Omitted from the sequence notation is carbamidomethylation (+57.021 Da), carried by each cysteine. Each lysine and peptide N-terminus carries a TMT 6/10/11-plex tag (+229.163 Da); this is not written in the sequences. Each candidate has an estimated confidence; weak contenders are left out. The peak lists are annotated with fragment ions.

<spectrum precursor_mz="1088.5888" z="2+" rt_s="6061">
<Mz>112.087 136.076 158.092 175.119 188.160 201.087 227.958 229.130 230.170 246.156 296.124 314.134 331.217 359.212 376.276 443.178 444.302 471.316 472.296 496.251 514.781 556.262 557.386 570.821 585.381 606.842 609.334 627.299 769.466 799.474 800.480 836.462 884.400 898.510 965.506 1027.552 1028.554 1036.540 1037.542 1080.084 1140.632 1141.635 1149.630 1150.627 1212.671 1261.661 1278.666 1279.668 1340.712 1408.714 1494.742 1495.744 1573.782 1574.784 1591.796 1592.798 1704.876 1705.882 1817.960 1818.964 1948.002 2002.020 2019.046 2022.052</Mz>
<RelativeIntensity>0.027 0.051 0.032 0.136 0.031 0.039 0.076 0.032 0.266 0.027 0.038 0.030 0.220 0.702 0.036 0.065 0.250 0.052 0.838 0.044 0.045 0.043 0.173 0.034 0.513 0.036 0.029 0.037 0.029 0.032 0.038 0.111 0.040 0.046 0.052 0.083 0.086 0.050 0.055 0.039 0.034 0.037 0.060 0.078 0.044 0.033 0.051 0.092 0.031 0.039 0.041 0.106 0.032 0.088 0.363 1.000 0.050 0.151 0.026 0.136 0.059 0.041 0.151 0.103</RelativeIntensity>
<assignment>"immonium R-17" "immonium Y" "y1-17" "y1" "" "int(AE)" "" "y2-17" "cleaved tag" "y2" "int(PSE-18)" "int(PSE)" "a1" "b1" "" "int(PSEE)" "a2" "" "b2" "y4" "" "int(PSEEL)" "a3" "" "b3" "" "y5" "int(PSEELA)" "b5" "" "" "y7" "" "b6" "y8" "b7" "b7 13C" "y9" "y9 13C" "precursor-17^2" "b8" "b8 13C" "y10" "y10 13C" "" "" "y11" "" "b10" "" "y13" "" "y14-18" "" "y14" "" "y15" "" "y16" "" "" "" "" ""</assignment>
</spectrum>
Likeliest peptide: ELLPSEELAEQVLSYAR, 99%
Calculated mass: 2175.1626 Da; Intensity explained: 67%; Bond coverage: 14 of 16; Protein's organism: Drosophila melanogaster; Stretches of unproven order: Q11-V12, S14-Y15

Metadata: The origin of the sample is Drosophila melanogaster. Experimental condition: material: embryos; time: 18-24 h after egg laying; extract: anti-HA immunoprecipitation; mixed conditions: BRWD3-HA IP and Oregon-R control IP, 3 replicates each. Proteolysis was carried out with trypsin. The instrument in this experiment was Orbitrap Fusion; ions were fragmented by HCD.